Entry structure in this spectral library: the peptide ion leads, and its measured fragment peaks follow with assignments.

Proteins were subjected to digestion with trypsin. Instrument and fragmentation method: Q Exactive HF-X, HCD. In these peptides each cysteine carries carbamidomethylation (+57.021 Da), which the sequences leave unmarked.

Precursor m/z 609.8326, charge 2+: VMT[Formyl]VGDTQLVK
104.055  109 "imm. M"
110.073  56
110.098  50
120.083  69
129.104  182 "y1-H2O"
130.089  77 "y1-NH3"
136.078  132
141.105  57
147.115  170 "y1"
155.084  38
155.120  745
175.122  76
181.101  45
182.096  31
183.116  105
186.127  158
199.184  38
201.127  56
203.124  1000 "a2"
214.094  34
215.087  59
215.143  38
230.118  42 "internal TQ"
231.120  383 "b2"
244.170  33
246.185  48 "y2"
294.186  34
300.949  41
314.158  378
343.202  37 "y6-H2O++"
355.074  51
359.270  65 "y3"
360.164  192 "b3"
367.202  37
368.207  42
402.169  35 "internal GDTQ"
413.227  58
464.261  62
472.255  81
474.274  40
484.211  44
498.236  33
498.310  99
515.254  75
553.788  68
588.382  148 "y5"
592.330  67
594.261  54
601.297  140
612.272  89
614.328  46
650.324  62
703.414  51 "y6"
725.358  123
760.432  440 "y7"
763.412  36
779.381  41
820.381  35
859.502  153 "y8"
907.409  87
970.534  498 "y9-H2O"
988.546  95 "y9"
1020.499  64
1119.582  94 "y10"
Probability: 90%

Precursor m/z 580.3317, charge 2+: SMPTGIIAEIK
102.057  70 "imm. E"
110.073  114
120.083  311
129.104  121 "y1-H2O"
130.067  52
130.088  52 "y1-NH3"
136.078  1000
143.084  363
147.115  140 "y1"
157.136  86
159.094  133
171.115  310
173.131  394
175.122  53
181.100  151
185.167  105
191.088  316 "a2"
199.111  272
199.183  43
201.127  54
203.122  87
215.143  46
219.083  69 "b2"
243.137  60
244.169  115
249.163  591
251.125  66
260.201  113 "y2"
266.164  47
277.158  101
284.175  71
310.144  178
328.155  186
341.225  51
369.216  71 "internal PTGI"
373.212  49
398.220  69
451.276  43
460.284  69 "y4"
471.294  473 "y9++"
486.240  49
487.243  58
496.223  42
513.250  81
514.244  114
573.369  94 "y5"
612.319  73
626.301  46
682.399  72
706.359  42
730.849  55
743.480  219 "y7"
781.369  53
798.385  122
799.386  191
844.526  180 "y8"
854.510  52
941.581  286 "y9"
942.530  237
945.454  62
946.473  188
974.522  48
1132.538  60
1133.542  89
Probability: 99%